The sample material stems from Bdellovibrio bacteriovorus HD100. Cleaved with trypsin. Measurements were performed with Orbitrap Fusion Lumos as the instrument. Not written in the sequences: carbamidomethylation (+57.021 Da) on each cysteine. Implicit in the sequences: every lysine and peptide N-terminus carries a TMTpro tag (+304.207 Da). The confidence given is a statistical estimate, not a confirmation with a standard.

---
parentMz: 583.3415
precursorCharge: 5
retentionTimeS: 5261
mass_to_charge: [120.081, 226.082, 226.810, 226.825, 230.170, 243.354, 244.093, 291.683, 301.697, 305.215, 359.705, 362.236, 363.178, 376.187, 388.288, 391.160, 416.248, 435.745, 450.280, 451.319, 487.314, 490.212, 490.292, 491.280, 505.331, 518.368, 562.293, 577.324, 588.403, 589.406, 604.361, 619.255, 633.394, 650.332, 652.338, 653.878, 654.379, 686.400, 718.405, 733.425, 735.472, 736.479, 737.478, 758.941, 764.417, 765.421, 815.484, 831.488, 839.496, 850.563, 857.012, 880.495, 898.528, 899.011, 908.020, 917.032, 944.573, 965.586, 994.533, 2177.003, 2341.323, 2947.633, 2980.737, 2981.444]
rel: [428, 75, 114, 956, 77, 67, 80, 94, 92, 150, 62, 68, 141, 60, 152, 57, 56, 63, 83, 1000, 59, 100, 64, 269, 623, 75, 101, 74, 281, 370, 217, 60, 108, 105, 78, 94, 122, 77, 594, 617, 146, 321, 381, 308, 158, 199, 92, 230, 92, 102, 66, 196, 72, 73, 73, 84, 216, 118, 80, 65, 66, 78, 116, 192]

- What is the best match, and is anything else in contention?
  GELNILPGHAPLITTLETGVMK
Probability: 99%

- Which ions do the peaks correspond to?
  451.319: y1, 718.405: b4, 758.941: b12(2+), 491.280: b2, 831.488: b5, 604.361: b3, 944.573: b6, 305.215: whole tag, 363.178: PGHA internal, 654.379: b10(2+) 13C, 291.683: y2(2+), 653.878: b10(2+), 839.496: y5, 815.484: b13(2+), 899.011: y14-H2O(2+), 908.020: y14(2+), 362.236: b1